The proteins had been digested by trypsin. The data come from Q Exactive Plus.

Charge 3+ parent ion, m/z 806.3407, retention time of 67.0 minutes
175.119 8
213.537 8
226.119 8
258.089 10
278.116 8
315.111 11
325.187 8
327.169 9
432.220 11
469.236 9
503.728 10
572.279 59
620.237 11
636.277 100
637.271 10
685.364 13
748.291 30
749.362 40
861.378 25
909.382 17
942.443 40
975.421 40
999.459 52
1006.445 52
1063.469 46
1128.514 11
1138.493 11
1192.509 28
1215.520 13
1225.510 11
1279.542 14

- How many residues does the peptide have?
  Residue count: 20.

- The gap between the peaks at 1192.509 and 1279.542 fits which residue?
  The match is serine (S): gap 87.033, residue mass 87.032.

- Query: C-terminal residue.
  Arginine, written R.

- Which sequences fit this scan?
  KEDSC(+57.02)QLNYSEGPC(+57.02)LGM(+15.99)QER
Confidence in the match: 99%

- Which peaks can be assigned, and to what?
  636.277 -> y5 | 572.279 -> y5-CH4SO | 1006.445 -> y8 | 1063.469 -> y9 | 975.421 -> b8 | 942.443 -> y8-CH4SO | 749.362 -> y6 | 748.291 -> b6 | 1192.509 -> y10 | 861.378 -> b7 | 909.382 -> y7 | 1279.542 -> y11 | 685.364 -> y6-CH4SO | 432.220 -> y3 | 1128.514 -> y10-CH4SO | 315.111 -> int(GPC(+57.02)) | 620.237 -> b5 | 1225.510 -> b10 | 1138.493 -> b9 | 503.728 -> y8++ | 258.089 -> int(PC(+57.02)) | 278.116 -> int(NY) | 175.119 -> y1

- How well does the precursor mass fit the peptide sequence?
  We calculate m/z 806.3437, so the error is -3.8 ppm.